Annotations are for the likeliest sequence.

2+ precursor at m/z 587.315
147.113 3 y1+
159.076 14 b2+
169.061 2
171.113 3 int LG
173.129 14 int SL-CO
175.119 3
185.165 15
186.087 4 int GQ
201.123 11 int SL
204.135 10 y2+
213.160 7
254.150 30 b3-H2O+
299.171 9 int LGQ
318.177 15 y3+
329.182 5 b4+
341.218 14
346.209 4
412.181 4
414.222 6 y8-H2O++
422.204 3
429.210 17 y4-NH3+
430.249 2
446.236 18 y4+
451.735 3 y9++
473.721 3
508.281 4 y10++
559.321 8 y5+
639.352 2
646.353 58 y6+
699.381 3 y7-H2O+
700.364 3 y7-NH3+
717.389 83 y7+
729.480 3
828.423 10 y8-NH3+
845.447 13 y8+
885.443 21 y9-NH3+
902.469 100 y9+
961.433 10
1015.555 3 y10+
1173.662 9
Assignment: ASLGQASIQNGK (confidence 0.99)
Elemental formula: C48H84N16O18; Bond coverage: 10 of 11; Protein match: Serine/threonine-protein kinase MARK2 (Mark2, Q05512); Measured neutral mass: 1172.615 Da

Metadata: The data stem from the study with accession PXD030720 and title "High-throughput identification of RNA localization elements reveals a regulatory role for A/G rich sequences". Taxon: Mus musculus. Sample details: material: RNA pull-down eluate from differentiated neuronal cell lysate; extract: desthiobiotinylated RNA affinity purification. The proteins were cleaved with trypsin. MS instrument: Q Exactive HF. The software merged each recognised isotope cluster into one peak at charge 1.